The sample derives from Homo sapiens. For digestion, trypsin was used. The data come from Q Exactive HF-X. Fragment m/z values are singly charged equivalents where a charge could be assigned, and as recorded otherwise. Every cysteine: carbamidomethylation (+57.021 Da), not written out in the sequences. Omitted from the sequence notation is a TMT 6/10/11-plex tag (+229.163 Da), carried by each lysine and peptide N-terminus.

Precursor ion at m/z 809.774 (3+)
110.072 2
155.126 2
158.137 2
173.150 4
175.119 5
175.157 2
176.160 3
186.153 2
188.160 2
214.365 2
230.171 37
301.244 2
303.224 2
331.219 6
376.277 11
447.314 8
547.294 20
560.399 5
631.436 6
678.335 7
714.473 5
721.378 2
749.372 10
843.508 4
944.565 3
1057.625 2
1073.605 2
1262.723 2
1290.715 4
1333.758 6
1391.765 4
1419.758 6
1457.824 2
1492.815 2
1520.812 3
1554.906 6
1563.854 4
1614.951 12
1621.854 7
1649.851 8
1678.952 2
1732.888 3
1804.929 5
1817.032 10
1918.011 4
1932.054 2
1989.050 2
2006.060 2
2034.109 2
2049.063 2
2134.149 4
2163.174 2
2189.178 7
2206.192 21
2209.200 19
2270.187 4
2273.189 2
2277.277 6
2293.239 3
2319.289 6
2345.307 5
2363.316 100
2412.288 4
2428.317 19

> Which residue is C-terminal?
Lysine, K.

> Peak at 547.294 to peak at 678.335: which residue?
The gap is 131.041, which matches methionine (M), residue mass 131.040.

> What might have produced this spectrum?
1) TTDMAPSKETEM[Oxidation]ALAK: 99%

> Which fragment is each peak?
whole tag = 230.171, a(1) = 303.224, b(1) = 331.219, y(1) = 376.277, y(2) = 447.314, b(3) = 547.294, y(3) = 560.399, y(4) = 631.436, b(4) = 678.335, y(5)-CH4SO = 714.473, a(5) = 721.378, b(5) = 749.372, y(7)-CH4SO = 944.565, y(8)-CH4SO = 1073.605, a(8) = 1262.723, b(8) = 1290.715, a(9) = 1391.765, b(9) = 1419.758, a(10) = 1492.815, b(10) = 1520.812, y(11)-CH4SO = 1614.951, a(11) = 1621.854, b(11) = 1649.851, y(11) = 1678.952, b(12)-CH4SO = 1732.888, y(13)-CH4SO = 1817.032, y(14)-CH4SO = 1932.054

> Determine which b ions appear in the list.
b1, b3, b4, b5, b8, b9, b10 and b11.

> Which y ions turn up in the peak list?
y1, y2, y3, y4 and y11.